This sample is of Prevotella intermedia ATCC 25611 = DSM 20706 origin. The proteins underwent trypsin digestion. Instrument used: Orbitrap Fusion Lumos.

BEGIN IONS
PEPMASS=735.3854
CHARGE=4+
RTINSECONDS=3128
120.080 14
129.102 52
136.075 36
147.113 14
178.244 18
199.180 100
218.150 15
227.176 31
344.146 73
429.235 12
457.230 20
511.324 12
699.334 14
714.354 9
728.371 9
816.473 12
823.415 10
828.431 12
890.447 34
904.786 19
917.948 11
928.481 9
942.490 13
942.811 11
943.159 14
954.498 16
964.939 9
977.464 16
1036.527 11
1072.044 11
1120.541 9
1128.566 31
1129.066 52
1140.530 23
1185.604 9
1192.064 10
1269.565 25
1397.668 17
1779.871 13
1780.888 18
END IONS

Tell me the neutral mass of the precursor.
Applying (m/z − 1.00728) × 4 yields 2937.512 Da.

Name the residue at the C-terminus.
Lysine (K).

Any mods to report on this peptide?
Yes. To report: carbamidomethylation on C21.

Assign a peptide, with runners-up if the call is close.
LLDDLINAYKPTAIKEYDELC[+57.0215]EIAK
Confidence: almost certain

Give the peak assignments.
199.180: a2
344.146: LDD internal
129.102: y1-H2O
1129.066: y19²⁺+i
136.075: immonium Y
890.447: y15²⁺
1128.566: y19²⁺
227.176: b2
1269.565: y10
1140.530: y9
457.230: b4
904.786: y23³⁺
1780.888: y15+i
1397.668: y11
954.498: y16²⁺
977.464: y8
218.150: y2
699.334: y11²⁺
147.113: y1
1779.871: y15
942.490: y24³⁺
429.235: a4
511.324: PTAIK internal